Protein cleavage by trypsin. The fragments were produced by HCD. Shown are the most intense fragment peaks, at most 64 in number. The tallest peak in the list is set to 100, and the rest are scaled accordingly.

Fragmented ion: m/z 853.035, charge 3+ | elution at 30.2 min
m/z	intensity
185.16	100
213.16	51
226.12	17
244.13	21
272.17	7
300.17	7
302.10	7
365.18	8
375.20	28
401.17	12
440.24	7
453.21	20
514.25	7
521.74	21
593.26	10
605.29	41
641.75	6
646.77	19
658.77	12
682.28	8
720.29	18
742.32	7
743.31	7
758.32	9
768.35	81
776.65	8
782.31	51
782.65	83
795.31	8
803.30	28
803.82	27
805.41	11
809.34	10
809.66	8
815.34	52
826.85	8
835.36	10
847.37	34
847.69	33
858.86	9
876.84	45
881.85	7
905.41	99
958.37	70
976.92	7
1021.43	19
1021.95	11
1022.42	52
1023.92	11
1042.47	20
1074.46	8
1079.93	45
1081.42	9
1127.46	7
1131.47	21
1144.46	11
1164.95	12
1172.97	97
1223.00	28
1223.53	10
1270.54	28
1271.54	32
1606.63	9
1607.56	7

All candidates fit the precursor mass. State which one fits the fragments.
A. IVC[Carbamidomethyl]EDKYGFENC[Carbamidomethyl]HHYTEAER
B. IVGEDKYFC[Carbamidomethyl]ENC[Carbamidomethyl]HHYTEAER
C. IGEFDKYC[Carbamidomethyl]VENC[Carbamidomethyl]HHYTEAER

B
Matched b and y ions: 14 for A, 22 for B and 12 for C.

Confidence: 99%
Peak assignments: 185.16 [a2], 213.16 [b2], 244.13 [int DK], 302.10 [int GED], 375.20 [y3], 401.17 [int VGED], 453.21 [y7^2+], 514.25 [b5], 521.74 [y8^2+], 605.29 [y5], 658.77 [y10^2+], 758.32 [b12^2+], 768.35 [y6], 782.31 [y18^3+], 782.65 [y18^3+ 13C], 803.30 [y12^2+], 805.41 [b7], 815.34 [y19^3+], 826.85 [b13^2+], 847.37 [precursor-NH3^3+], 876.84 [y13^2+], 905.41 [y7], 958.37 [y14^2+], 976.92 [b15^2+], 1022.42 [y15^2+], 1042.47 [y8], 1079.93 [y16^2+], 1127.46 [b18^2+], 1144.46 [y17^2+], 1172.97 [y18^2+], 1223.53 [b10-H2O]